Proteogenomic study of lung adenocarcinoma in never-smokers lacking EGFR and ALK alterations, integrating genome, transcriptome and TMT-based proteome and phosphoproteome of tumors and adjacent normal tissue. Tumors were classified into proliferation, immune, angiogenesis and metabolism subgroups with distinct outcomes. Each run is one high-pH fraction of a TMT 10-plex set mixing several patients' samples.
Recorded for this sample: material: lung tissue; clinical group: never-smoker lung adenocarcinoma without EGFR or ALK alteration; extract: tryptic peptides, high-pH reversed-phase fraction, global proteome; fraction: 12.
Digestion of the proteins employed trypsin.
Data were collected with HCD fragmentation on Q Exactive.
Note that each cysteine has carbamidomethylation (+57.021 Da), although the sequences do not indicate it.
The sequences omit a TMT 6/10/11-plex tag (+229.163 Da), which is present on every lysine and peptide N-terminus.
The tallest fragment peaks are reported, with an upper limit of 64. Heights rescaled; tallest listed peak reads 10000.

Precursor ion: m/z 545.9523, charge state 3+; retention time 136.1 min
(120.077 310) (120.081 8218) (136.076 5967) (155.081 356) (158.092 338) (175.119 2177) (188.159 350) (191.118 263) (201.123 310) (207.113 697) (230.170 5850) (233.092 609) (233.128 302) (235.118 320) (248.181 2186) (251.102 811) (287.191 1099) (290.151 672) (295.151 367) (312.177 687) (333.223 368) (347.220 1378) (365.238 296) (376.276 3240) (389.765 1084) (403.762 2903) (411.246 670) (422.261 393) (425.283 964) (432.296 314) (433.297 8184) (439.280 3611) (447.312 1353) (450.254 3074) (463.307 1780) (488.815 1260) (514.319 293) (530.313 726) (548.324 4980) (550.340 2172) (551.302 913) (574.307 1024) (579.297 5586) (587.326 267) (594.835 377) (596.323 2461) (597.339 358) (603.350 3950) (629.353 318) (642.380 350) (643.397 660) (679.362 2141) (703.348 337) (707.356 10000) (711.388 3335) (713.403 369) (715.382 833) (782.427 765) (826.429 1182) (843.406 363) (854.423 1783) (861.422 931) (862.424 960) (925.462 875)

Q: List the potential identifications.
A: GYEQFAYDGK, 99%

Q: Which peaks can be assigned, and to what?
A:
immonium F 120.081
immonium Y 136.076
whole tag 230.170
b(1)+ 287.191
y(1)+ 376.276
a(2)+ 422.261
y(2)+ 433.297
b(2)+ 450.254
y(3)-H2O+ 530.313
y(3)+ 548.324
a(3)+ 551.302
b(3)+ 579.297
a(4)+ 679.362
b(4)+ 707.356
y(4)+ 711.388
y(5)+ 782.427
a(5)+ 826.429
b(5)+ 854.423
b(6)+ 925.462